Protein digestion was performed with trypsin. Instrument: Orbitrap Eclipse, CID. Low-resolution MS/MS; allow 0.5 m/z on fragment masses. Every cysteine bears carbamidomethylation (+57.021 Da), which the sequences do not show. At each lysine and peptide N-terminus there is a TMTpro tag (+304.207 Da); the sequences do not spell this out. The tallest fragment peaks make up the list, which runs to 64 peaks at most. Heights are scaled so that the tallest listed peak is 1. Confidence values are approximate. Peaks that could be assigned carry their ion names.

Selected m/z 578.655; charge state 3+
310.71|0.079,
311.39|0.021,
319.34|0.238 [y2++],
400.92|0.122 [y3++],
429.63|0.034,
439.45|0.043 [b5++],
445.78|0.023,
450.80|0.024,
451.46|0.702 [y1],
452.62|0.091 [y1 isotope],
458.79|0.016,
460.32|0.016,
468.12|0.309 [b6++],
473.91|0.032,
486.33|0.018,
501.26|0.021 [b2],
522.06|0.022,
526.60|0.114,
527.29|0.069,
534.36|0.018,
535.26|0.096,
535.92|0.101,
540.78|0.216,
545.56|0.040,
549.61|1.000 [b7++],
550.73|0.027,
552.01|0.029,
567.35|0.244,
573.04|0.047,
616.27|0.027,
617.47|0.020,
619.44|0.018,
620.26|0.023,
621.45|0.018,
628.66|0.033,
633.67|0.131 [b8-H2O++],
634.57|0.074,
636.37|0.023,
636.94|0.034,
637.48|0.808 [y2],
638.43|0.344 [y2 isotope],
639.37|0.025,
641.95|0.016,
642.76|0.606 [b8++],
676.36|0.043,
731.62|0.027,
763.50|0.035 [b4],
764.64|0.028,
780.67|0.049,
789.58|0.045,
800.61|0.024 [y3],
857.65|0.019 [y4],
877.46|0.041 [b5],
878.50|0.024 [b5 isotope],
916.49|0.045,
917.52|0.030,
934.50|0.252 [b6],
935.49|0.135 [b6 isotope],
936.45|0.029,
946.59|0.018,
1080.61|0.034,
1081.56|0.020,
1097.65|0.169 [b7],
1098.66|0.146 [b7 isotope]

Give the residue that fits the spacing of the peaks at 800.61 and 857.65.
Here the gap is 57.04, a match for glycine (G) with its residue mass of 57.02.

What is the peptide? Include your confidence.
PVDFNGYWK
ID confidence: 0.99